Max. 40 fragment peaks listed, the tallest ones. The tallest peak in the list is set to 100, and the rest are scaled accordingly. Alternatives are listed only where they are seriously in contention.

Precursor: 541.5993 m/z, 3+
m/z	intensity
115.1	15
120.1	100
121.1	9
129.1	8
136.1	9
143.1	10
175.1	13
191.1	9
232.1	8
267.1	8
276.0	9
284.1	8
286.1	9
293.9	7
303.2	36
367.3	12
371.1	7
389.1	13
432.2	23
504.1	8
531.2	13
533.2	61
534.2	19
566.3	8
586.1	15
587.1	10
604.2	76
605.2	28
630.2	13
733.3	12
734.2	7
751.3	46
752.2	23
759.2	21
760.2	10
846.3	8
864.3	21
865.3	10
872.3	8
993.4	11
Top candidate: AALDC[Carbamidomethyl]VELFATEQR - 99%
Theoretical neutral mass: 1621.7770 Da
Error: -0.6 ppm
Intensity explained: 83%
Bond coverage: 11 of 13
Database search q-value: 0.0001
Organism: Drosophila melanogaster
Labelled peaks:
115.1: a(2)
120.1: Imm-F
143.1: b(2)
175.1: y(1)
267.1: y(4)^2
286.1: y(2)-NH3
303.2: y(2)
371.1: b(4)
432.2: y(3)
531.2: b(5)
533.2: y(4)
534.2: y(4) iso1
586.1: y(5)-H2O
604.2: y(5)
605.2: y(5) iso1
630.2: b(6)
733.3: y(6)-H2O
751.3: y(6)
752.2: y(6) iso1
759.2: b(7)
760.2: b(7) iso1
846.3: y(7)-H2O
864.3: y(7)
865.3: y(7) iso1
872.3: b(8)
993.4: y(8)

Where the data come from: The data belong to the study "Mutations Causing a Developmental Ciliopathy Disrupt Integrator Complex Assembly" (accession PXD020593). The study covers Drosophila melanogaster and Homo sapiens. Recorded for this sample: strain: S2. Proteolytic enzyme: trypsin. Analysis was carried out on Orbitrap Fusion. MS2 resolution: low (0.5 m/z tolerance).